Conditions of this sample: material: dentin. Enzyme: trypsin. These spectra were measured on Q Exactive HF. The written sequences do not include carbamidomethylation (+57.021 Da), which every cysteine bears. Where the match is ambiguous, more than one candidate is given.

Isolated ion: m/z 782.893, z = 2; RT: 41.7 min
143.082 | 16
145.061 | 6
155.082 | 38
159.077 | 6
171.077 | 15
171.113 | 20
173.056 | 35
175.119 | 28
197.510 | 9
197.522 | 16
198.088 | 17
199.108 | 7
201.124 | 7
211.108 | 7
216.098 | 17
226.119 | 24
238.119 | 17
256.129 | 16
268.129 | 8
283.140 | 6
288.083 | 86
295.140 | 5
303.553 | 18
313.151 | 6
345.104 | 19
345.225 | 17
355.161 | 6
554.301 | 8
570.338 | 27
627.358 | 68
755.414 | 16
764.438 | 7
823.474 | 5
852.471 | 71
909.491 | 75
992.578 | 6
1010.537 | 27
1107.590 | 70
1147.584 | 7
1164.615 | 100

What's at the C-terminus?
Arginine, R.

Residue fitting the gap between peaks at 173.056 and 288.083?
The gap equals 115.027 and corresponds to aspartate (D), which has a residue mass of 115.027.

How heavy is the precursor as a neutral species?
The value is 1563.771 Da, the product of (m/z − 1.00728) and 2.

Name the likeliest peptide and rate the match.
DGDIGPTGPQGPQGLR (confidence 99%)

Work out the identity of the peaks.
145.06 [a2], 155.08 [int. GP], 159.08 [int. TG], 171.11 [int. IG], 173.06 [b2], 175.12 [y1], 199.11 [int. PT], 226.12 [int. PQ], 238.12 [int. GPT-H2O], 256.13 [int. GPT], 283.14 [int. GPQ], 288.08 [b3], 313.15 [int. GPTG], 345.23 [y3], 554.30 [y11^2], 570.34 [y5], 627.36 [y6], 755.41 [y7], 852.47 [y8], 909.49 [y9], 1010.54 [y10], 1107.59 [y11], 1147.58 [y12-NH3], 1164.62 [y12]

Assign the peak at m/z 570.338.
m/z 570.338 = y5; the last 5 residues (PQGLR), charge 1+.

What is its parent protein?
Collagen type XXII alpha 1 chain (COL22A1, A0A9L0TPS7), residues 1311 to 1326.

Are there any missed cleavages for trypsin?
Count: 0.